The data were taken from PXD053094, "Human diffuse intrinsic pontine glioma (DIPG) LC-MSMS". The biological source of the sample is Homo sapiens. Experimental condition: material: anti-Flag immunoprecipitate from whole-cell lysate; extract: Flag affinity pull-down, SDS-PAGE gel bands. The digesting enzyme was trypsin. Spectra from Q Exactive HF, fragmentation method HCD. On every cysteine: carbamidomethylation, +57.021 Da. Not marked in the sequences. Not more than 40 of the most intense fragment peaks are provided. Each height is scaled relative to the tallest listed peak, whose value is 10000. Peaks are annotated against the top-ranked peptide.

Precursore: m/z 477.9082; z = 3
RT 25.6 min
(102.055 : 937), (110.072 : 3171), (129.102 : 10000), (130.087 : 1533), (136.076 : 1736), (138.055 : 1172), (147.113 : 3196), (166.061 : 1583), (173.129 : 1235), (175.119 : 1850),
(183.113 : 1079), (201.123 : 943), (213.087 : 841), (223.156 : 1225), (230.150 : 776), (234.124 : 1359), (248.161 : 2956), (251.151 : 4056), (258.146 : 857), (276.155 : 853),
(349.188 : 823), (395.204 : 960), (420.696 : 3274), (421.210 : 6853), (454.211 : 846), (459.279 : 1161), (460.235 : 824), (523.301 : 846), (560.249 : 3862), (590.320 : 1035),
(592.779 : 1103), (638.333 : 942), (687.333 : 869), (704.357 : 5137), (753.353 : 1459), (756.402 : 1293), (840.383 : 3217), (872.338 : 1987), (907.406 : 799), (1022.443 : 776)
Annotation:
- 147.113: y1 +K
- 248.161: y2 +T
- 907.406: y8
- 454.211: y8++
- 1022.443: y9 +D
- 560.249: y10++ +P
- 592.779: b11++
- 129.102: y1-H2O
- 130.087: y1-NH3
- 230.150: y2-H2O
- 183.113: b2-NH3
- 102.055: imm E
Proposed peptide: KALPDSGEDRDTK
Match confidence: 90%
Runners-up: none
Elemental formula: C58H98N18O24 | Mass error: +1.8 ppm | Share of listed intensity explained: 35% | Backbone bonds with an ion: 5 of 12 | Protein: Striatin (STRN, O43815) | Taxon: Homo sapiens | Precursor neutral mass: 1430.703 Da | Stretches of unproven order: K1-L3, S6-D11